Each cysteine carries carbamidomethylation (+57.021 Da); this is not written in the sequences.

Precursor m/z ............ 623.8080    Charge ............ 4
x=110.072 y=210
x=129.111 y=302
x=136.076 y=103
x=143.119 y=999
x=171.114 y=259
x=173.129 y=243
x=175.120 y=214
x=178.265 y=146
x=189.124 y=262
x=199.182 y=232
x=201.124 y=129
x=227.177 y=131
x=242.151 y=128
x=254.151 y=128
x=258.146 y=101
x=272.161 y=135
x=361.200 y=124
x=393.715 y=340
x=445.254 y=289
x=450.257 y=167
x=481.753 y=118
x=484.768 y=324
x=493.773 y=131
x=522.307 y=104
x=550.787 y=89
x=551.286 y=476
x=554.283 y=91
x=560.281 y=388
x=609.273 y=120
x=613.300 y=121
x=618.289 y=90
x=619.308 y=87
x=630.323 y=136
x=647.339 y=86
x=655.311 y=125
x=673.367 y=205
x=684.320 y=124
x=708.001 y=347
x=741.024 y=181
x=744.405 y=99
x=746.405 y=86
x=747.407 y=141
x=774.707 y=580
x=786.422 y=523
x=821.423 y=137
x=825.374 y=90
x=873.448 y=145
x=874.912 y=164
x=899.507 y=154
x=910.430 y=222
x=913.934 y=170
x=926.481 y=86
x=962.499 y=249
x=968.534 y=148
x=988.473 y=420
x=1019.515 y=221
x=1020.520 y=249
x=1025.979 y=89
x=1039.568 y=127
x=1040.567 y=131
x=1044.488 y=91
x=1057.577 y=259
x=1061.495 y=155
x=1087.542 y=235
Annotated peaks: [(175.120, "y1"), (445.254, "y4"), (560.281, "y5"), (673.367, "y6"), (744.405, "y7"), (873.448, "y8"), (988.473, "y9"), (1087.542, "y10"), (913.934, "y17 2+"), (655.311, "y18 3+"), (1025.979, "y19 2+"), (684.320, "y19 3+"), (1061.495, "y20 2+"), (708.001, "y20 3+"), (741.024, "y21 3+"), (774.707, "y22 3+"), (171.114, "b2"), (272.161, "b3"), (874.912, "b17 2+"), (910.430, "b18 2+"), (254.151, "b3-H2O"), (143.119, "a2"), (619.308, "precursor-H2O 4+"), (173.129, "int. TV-CO"), (201.124, "int. TV"), (258.146, "int. VAS"), (110.072, "Imm-H")]
Best hit: GITVASHDDATLSHVDEAIDNGVR
Match probability: 99%
Calculated mass: 2491.1939 Da | Intensity explained: 50% | Bonds covered: 14 of 23 | Source protein: Phosphonate metabolism protein (phnM1, Q2KDV6) | Protein's organism: Rhizobium etli | Neutral mass: 2491.203 Da | Residues the ladder does not order: G1-I2, D8-H14, N21-V23

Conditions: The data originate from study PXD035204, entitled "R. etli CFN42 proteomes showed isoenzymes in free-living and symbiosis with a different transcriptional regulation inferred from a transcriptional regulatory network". The sample originates from Rhizobium etli CFN 42. Proteolysis was carried out with trypsin. The measurements used LTQ as the mass spectrometer and HCD for fragmentation.